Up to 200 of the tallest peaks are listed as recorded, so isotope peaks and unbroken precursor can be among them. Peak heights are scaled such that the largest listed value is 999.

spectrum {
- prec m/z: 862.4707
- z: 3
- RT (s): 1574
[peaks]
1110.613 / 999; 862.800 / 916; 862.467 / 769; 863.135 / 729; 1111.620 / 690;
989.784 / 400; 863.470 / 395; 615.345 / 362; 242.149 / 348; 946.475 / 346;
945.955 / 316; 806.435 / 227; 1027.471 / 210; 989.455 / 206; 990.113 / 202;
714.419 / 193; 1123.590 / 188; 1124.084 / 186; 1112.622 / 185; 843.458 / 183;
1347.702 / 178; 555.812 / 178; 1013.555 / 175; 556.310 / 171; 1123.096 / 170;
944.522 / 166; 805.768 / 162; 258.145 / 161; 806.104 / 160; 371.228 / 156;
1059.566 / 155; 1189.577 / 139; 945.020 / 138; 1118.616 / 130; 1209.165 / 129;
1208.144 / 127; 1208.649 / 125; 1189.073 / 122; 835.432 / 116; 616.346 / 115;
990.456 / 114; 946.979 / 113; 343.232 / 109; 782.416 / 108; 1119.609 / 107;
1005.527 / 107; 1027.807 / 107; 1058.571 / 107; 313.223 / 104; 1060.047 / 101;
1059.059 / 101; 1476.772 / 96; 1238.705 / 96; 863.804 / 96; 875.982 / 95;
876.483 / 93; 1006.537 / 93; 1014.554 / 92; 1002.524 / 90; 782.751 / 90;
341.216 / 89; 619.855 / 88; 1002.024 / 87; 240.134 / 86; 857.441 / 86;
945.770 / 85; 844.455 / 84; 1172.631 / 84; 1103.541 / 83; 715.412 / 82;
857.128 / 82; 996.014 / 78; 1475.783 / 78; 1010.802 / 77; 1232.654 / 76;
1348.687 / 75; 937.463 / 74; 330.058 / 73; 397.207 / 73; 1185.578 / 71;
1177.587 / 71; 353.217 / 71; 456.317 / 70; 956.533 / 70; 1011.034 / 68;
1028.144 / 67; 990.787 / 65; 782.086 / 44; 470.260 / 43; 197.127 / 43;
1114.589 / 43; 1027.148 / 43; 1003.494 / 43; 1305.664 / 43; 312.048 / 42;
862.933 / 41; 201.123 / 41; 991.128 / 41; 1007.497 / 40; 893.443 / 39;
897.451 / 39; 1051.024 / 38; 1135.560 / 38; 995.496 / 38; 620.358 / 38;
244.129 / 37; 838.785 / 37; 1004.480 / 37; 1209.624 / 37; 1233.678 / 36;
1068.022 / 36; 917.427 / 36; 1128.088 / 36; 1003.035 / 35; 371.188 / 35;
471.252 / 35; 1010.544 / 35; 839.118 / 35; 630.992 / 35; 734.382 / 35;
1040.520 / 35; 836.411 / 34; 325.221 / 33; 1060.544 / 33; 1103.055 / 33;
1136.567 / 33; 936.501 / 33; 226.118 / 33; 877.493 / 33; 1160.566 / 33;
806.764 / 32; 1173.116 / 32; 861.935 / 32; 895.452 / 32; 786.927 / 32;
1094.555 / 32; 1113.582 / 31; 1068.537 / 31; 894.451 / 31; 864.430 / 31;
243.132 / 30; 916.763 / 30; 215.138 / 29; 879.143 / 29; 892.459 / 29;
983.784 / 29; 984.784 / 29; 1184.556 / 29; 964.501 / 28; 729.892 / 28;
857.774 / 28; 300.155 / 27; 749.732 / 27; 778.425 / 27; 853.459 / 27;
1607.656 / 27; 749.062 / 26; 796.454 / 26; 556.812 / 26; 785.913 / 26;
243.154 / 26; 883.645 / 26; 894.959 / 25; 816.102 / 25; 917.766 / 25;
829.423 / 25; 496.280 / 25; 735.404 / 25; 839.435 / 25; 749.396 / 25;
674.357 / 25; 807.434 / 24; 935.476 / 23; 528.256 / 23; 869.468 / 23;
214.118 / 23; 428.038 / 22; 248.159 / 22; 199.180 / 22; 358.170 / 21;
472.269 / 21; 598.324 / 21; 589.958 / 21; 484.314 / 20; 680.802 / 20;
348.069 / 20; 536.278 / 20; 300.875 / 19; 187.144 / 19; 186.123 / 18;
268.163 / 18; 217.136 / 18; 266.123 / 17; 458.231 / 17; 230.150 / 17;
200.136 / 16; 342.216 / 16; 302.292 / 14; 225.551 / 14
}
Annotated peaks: 187.144 int(TL-CO), 197.127 int(VP), 215.138 int(TL), 242.149 b3, 243.132 int(EL), 243.154 b3 isotope, 244.129 int(DK), 268.163 int(PGL), 300.155 int(AVE), 313.223 a4, 341.216 b4, 342.216 b4 isotope, 358.170 int(NDK), 397.207 int(PGLE), 470.260 b5, 471.252 int(LNDK), 555.812 y10 2+, 556.310 y10 2+ isotope, 556.812 y10 2+ 2nd isotope, 598.324 y5-NH3, 615.345 y5, 616.346 y5 isotope, 619.855 y11 2+, 620.358 y11 2+ isotope, 674.357 b13 2+, 714.419 y6, 729.892 b14-NH3 2+, 734.382 y13 2+, 782.086 y21 3+, 782.416 y14-NH3 2+, 786.927 b15 2+, 805.768 y22 3+, 806.104 y22 3+ isotope, 806.435 y22 3+ 2nd isotope, 806.764 y22 3+ 3rd isotope, 807.434 a8, 835.432 b8, 838.785 y23 3+, 839.118 y23 3+ isotope, 843.458 y7, 844.455 y7 isotope, 862.467 p 3+, 862.800 p 3+ isotope, 863.135 p 3+ 2nd isotope, 863.470 p 3+ 3rd isotope, 875.982 y16 2+, 876.483 y16 2+ isotope, 892.459 b9, 936.501 b18 2+, 944.522 y17 2+, 945.020 y17 2+ isotope, 956.533 y8, 1002.024 y18 2+, 1002.524 y18 2+ isotope, 1005.527 b10, 1006.537 b10 isotope, 1013.555 y9, 1014.554 y9 isotope, 1058.571 y19 2+, 1110.613 y10, 1111.620 y10 isotope, 1112.622 y10 2nd isotope, 1114.589 y20-NH3 2+, 1118.616 b11, 1123.096 y20 2+, 1123.590 y20 2+ isotope, 1124.084 y20 2+ 2nd isotope, 1172.631 y21 2+, 1208.144 y22 2+, 1208.649 y22 2+ isotope, 1232.654 b12, 1238.705 y11, 1347.702 b13, 1475.783 b14
Candidates, best first:
- AVAVELDHGLLNDKPGLEVPTLER (99%)
Chemical formula: C114H189N31O37; Theoretical neutral mass: 2584.3861 Da; Mass error: +1.6 ppm; Intensity explained: 60%; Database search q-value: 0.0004; Species: Caulobacter vibrioides; Order taken from the database: P20-R24

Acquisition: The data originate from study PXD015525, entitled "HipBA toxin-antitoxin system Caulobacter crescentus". Organism: Caulobacter vibrioides NA1000. Sample details: strain: NA1000; material: cells; genotype: wild type; time: exponential phase; medium: PYE; extract: SCX fraction, IMAC phosphopeptide enrichment. The proteins were cleaved with trypsin. Instrument used: Q Exactive. Fragmentation used: HCD.